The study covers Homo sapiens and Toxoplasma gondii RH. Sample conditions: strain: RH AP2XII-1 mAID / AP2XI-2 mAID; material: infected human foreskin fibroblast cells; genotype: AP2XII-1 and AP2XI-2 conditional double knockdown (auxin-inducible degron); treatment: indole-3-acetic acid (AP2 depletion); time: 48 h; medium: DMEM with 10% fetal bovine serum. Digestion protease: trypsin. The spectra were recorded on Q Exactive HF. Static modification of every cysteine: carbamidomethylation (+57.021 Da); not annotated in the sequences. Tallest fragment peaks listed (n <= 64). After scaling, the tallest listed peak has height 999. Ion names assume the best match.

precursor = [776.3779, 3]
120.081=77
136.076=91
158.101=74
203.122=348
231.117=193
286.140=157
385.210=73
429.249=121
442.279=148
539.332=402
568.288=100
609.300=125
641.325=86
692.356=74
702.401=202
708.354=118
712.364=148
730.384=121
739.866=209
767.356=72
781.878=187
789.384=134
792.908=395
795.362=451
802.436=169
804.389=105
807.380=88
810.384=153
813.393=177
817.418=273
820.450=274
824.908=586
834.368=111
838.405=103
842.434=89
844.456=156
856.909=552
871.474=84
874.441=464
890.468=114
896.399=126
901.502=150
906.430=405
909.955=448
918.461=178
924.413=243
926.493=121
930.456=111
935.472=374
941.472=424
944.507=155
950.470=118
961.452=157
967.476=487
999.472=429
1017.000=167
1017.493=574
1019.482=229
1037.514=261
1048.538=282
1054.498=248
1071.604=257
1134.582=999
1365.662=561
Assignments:
m/z 203.122: a2
m/z 231.117: b2
m/z 286.140: int. VDA
m/z 692.356: y6
m/z 739.866: y13^2
m/z 802.436: y7-H2O
m/z 804.389: y14-H2O^2
m/z 813.393: y14^2
m/z 820.450: y7
m/z 824.908: y15-CH4SO^2
m/z 856.909: y15^2
m/z 874.441: y16-CH4SO^2
m/z 906.430: y16^2
m/z 918.461: y8-NH3
m/z 935.472: y8
m/z 999.472: y18^2
m/z 1071.604: y10-CH4SO
m/z 1365.662: y12
Assignment: MVVDAVSM[+15.9949]LDDSLDKEM[+15.9949]IGVK - 99%
Modifications: oxidation on M8 and oxidation on M17
Elemental formula: C97H167N23O36S3
Error: +0.5 ppm
Backbone bonds with an ion: 10 of 20
Protein match: T-complex protein 1 subunit eta (BN1205_054440, A0A125YFZ4)
Residues: 180-200
Protein's organism: Toxoplasma gondii
Order taken from the database: M1-V2, D4-A5, D10-L13, E16-K21